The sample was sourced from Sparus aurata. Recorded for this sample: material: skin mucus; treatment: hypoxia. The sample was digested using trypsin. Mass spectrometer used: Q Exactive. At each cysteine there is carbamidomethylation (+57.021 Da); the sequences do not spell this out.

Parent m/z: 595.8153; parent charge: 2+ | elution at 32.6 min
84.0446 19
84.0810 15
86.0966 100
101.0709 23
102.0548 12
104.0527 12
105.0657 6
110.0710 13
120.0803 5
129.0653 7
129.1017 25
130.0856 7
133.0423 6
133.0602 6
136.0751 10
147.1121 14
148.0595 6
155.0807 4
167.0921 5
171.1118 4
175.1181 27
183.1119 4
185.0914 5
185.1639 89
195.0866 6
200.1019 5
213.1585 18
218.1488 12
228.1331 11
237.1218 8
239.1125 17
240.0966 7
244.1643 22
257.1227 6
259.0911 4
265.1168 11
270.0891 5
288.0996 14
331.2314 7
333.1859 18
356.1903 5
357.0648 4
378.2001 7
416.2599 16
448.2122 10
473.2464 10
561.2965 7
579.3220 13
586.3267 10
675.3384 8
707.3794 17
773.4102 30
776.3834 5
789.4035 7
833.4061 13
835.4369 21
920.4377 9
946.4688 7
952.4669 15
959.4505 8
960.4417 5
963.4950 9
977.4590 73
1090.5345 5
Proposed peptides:
- AGVQQQYGAIR (prob. 98%)
Modified residues: none
Chemical formula: C51H83N17O16
Precursor error: -3.6 ppm
Cleavages seen: 7 of 10
Protein: Si:dkey-29p10.4 (si:dkey-29p10.4, A0A671X430)
Position in protein: 440-450
Residues the ladder does not order: A1-G2, G8-I10
Peak identities: 175.12 = y1+ | 416.26 = y4+ | 579.32 = y5+ | 707.38 = y6+ | 835.44 = y7+ | 963.50 = y8+ | 129.07 = b2+ | 228.13 = b3+ | 356.19 = b4+ | 946.47 = y8-NH3+ | 101.07 = a2+ | 84.04 = immonium Q-NH3 | 86.10 = immonium L/I | 136.08 = immonium Y
Probably mixed in: VIGSGTNLDSAR, 2+, precursor 595.31. Ions: 213.16 = b2+ | 333.19 = y3+ | 448.21 = y4+ | 561.30 = y5+ | 675.34 = y6+ | 776.38 = y7+ | 833.41 = y8+ | 920.44 = y9+ | 977.46 = y10+